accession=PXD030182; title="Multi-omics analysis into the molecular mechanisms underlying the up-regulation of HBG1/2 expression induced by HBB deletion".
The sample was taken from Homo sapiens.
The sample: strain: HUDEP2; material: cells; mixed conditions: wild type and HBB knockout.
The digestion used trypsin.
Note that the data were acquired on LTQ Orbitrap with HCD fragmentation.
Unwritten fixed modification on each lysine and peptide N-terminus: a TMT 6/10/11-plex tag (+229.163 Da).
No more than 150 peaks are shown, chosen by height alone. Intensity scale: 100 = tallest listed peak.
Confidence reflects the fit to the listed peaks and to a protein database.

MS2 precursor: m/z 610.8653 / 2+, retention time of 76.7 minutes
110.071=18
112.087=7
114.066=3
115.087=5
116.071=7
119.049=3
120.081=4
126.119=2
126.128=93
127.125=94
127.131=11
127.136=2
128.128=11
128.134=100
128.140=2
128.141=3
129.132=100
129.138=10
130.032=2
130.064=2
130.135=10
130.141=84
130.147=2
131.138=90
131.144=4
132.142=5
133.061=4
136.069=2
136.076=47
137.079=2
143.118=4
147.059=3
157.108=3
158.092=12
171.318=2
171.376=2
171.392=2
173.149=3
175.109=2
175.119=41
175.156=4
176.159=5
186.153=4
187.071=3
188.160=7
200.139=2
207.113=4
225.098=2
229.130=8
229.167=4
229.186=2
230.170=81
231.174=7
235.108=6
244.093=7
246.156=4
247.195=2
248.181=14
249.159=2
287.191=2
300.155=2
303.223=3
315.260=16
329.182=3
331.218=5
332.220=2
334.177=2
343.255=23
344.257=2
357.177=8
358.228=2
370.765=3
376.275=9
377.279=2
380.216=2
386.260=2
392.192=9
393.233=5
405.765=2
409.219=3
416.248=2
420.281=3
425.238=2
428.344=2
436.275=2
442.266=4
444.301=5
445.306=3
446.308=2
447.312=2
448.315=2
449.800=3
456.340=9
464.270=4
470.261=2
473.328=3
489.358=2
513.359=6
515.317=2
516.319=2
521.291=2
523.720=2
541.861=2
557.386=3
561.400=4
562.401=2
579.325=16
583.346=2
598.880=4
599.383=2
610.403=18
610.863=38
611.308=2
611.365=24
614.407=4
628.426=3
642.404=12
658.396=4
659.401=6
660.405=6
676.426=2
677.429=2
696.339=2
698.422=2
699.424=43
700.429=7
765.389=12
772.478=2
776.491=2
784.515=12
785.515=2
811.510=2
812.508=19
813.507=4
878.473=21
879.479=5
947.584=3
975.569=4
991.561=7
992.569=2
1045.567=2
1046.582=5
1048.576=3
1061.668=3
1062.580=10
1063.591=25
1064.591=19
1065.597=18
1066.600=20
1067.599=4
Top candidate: LLGEGIYAR (prob. 99%)
Calculated mass: 1219.7128 Da
Precursor error: +2.7 ppm
Bonds covered: 8 of 8
Organism: Homo sapiens
Precursor neutral mass: 1219.716 Da
Peptide ends: one end was not made by the enzyme
Fragment assignments:
175.119: y1 +R
246.156: y2 +A
409.219: y3 +Y
579.325: y5 +GI
765.389: y7 +GE
878.473: y8 +L
343.255: b1 +L
456.340: b2 +L
513.359: b3 +G
642.404: b4 +E
699.424: b5 +G
812.508: b6 +I
975.569: b7 +Y
157.108: y1-H2O
158.092: y1-NH3
229.130: y2-NH3
392.192: y3-NH3
315.260: a1
428.344: a2
614.407: a4
784.515: a6
610.863: p++
187.071: int GE
207.113: int YA-CO
235.108: int YA
244.093: int GEG
300.155: int LGE
334.177: int GIY
357.177: int LGEG
112.087: immonium R-NH3
136.076: immonium Y
230.170: tag ion
126.119: reporter
126.128: reporter
127.125: reporter
127.131: reporter
127.136: reporter
128.128: reporter
128.134: reporter
128.140: reporter
128.141: reporter
129.132: reporter
129.138: reporter
130.135: reporter
130.141: reporter
130.147: reporter
131.138: reporter
131.144: reporter
132.142: reporter isotope
137.079: immonium Y isotope
231.174: tag ion isotope
344.257: b1 isotope
611.365: p++ isotope
700.429: b5 isotope
785.515: a6 isotope
813.507: b6 isotope
879.479: y8 isotope